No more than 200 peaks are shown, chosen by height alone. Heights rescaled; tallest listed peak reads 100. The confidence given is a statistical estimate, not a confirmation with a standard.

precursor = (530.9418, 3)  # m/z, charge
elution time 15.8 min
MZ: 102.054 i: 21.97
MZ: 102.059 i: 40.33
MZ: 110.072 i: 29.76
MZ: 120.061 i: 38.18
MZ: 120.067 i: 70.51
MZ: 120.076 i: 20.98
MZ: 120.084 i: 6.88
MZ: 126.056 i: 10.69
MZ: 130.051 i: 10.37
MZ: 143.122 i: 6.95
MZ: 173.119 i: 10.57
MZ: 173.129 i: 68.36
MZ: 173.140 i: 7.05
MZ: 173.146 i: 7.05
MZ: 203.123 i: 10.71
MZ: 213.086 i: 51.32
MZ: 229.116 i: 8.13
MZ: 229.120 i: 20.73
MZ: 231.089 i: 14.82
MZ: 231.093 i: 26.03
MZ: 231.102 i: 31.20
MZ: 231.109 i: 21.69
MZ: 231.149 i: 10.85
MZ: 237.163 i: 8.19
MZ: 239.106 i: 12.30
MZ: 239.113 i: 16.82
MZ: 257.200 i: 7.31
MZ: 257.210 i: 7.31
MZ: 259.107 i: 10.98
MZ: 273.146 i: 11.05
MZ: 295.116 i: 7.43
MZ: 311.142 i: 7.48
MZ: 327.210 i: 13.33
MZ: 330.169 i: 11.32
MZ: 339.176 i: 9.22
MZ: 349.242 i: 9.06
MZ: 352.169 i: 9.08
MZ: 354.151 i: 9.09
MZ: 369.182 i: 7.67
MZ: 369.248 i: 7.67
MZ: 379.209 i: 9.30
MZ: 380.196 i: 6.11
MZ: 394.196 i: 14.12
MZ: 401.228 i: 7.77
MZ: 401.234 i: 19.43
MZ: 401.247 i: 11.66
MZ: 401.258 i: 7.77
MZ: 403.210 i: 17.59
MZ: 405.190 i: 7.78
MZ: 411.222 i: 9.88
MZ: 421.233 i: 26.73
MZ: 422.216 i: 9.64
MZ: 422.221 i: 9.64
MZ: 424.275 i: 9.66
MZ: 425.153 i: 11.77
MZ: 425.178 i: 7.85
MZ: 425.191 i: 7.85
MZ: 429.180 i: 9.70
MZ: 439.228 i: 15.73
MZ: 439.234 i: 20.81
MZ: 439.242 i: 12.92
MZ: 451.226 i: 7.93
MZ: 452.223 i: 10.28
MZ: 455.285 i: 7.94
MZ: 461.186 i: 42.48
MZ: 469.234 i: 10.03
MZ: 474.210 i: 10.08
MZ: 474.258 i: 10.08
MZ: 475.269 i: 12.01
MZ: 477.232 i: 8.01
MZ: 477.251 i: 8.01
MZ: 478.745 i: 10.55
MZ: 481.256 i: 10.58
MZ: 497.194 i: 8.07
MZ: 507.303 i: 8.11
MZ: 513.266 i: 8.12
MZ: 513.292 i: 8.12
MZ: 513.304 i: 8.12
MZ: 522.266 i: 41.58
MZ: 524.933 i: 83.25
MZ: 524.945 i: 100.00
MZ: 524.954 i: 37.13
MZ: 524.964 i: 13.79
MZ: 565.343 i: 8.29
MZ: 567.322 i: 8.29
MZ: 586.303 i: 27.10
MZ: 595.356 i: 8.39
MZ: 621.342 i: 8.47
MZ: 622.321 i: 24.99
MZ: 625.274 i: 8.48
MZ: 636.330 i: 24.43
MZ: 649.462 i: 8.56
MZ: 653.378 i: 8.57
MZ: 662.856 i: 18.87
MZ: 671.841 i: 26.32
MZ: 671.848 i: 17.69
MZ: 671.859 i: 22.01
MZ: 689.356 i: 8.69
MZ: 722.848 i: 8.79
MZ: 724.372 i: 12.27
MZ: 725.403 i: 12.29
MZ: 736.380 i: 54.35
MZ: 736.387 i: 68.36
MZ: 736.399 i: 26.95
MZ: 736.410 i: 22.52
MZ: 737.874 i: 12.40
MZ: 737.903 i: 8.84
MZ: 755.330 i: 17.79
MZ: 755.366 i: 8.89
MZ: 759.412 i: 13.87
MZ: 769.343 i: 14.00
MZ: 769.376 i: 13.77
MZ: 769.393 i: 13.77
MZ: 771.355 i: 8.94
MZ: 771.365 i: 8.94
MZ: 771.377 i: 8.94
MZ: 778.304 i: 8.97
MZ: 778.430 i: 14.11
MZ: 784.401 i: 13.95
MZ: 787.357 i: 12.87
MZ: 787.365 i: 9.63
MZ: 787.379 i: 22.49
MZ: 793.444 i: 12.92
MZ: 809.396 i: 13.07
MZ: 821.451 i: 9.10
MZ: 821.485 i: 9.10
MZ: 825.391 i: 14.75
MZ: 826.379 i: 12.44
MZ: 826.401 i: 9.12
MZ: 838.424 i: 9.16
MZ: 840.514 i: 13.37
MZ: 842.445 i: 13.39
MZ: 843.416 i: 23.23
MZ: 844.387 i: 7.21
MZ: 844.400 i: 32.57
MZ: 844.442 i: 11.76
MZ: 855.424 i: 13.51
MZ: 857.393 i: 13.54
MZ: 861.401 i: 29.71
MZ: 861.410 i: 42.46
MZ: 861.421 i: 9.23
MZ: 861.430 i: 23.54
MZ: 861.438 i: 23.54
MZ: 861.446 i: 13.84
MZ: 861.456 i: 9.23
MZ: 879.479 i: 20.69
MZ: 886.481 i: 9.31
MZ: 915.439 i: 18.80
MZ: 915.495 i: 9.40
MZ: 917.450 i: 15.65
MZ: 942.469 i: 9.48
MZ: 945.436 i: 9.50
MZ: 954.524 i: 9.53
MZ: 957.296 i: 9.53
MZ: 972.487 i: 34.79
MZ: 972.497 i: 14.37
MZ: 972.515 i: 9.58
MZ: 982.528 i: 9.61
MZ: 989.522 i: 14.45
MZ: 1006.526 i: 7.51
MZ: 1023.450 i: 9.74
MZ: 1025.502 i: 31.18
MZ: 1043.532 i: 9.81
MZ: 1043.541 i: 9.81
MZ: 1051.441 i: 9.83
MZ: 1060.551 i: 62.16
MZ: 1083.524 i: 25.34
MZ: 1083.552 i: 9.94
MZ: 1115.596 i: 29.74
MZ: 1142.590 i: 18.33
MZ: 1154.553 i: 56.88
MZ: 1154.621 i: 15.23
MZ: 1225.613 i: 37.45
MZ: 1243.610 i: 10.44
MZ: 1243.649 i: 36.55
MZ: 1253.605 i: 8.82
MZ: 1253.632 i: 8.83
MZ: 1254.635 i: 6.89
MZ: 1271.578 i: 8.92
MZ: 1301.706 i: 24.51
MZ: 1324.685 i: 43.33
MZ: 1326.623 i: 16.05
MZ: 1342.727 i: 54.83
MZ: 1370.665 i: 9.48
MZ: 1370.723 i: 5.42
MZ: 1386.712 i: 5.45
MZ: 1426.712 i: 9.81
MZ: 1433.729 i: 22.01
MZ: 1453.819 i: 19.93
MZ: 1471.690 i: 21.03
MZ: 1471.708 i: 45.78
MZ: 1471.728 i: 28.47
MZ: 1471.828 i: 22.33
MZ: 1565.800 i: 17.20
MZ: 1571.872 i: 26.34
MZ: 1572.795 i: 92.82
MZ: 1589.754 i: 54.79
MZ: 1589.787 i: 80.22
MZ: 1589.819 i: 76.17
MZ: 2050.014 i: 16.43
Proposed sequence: SLTHFSNGKAVTVET (99%)
PTMs: none
Formula: C69H111N19O24
Calculated monoisotopic mass: 1589.8049 Da
Source protein: Low-density lipoprotein receptor-related protein 10 (LRP10, Q7Z4F1)
Residues: 264-278
Labelled peaks: 120.07 [y1], 439.23 [b4], 586.30 [b5], 787.38 [b7], 394.20 [b7++], 844.40 [b8], 972.49 [b9], 1043.53 [b10], 522.27 [b10++], 1142.59 [b11], 1243.65 [b12], 622.32 [b12++], 1342.73 [b13], 671.86 [b13++], 1471.73 [b14], 736.38 [b14++], 102.05 [y1-H2O], 231.10 [y2-H2O], 330.17 [y3-H2O], 451.23 [y9-NH3++], 636.33 [y12-H2O++], 769.38 [b7-H2O], 826.38 [b8-H2O], 1025.50 [b10-H2O], 513.27 [b10-H2O++], 1225.61 [b12-H2O], 1324.69 [b13-H2O], 662.86 [b13-H2O++], 173.13 [a2], 524.93 [parent-H2O+++], 110.07 [immonium H]

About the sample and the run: organism=Homo sapiens. Conditions of this sample: run type: fraction series; strain: IHW09043; material: HLA-homozygous B lymphoblastoid cells; medium: RPMI with 15% fetal bovine serum and sodium pyruvate; extract: HLA-DQ-bound peptides (SPVL3 antibody affinity eluate); fraction: RP-HPLC fraction 18. Undigested sample; no protease applied. Data acquired on TripleTOF 5600.